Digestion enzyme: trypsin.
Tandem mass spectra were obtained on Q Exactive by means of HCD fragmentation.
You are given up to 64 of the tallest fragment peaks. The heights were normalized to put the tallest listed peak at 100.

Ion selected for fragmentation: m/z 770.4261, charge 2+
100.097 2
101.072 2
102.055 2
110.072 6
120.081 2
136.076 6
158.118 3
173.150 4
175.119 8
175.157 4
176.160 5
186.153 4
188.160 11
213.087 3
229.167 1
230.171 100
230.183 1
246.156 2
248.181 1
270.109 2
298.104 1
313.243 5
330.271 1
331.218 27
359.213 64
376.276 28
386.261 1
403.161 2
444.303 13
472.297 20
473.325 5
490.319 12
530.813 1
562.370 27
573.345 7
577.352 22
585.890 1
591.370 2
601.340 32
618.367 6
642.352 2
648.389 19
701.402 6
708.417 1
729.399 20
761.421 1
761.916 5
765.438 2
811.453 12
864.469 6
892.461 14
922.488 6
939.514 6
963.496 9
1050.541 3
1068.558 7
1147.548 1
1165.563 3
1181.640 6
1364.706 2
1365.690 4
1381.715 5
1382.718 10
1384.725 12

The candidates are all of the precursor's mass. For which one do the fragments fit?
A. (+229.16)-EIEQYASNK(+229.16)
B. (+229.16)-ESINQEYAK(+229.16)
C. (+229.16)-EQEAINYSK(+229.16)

The answer is A, (+229.16)-EIEQYASNK(+229.16). Matched b and y fragment ions: 15 for A, 3 for B and 3 for C.

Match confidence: 99%
Fragment matches:
| m/z | ion |
|---|---|
| 101.072 | Q immonium |
| 102.055 | E immonium |
| 136.076 | Y immonium |
| 230.171 | cleaved tag |
| 331.218 | a1 |
| 359.213 | b1 |
| 376.276 | y1 |
| 444.303 | a2 |
| 472.297 | b2 |
| 490.319 | y2 |
| 573.345 | a3 |
| 577.352 | y3 |
| 601.340 | b3 |
| 648.389 | y4 |
| 701.402 | a4 |
| 729.399 | b4 |
| 761.421 | p-H2O++ |
| 761.916 | p-NH3++ |
| 811.453 | y5 |
| 864.469 | a5 |
| 892.461 | b5 |
| 922.488 | y6-NH3 |
| 939.514 | y6 |
| 963.496 | b6 |
| 1050.541 | b7 |
| 1068.558 | y7 |
| 1147.548 | b8-NH3 |
| 1181.640 | y8 |